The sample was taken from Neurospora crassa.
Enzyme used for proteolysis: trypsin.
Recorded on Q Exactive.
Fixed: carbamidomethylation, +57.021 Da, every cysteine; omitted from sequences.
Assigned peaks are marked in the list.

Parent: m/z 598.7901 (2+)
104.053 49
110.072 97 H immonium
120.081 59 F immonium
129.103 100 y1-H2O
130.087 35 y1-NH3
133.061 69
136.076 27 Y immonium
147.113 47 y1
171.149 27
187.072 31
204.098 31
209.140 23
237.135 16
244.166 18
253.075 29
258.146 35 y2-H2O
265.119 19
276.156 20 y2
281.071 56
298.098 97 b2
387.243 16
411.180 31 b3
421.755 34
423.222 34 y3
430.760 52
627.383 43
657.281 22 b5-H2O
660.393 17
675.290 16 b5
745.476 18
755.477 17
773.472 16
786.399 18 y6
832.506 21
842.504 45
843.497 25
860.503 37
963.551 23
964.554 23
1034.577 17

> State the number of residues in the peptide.
A total of 9 residues.

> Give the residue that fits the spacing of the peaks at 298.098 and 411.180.
Spacing 113.082 -> leucine or isoleucine (L/I), residue mass 113.084.

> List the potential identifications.
CHLTYVFEK
Probability correct: 0.99

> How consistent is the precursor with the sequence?
A theoretical m/z of 598.7921 puts the error at -3.3 ppm.

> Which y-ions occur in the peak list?
y1, y2, y3 and y6.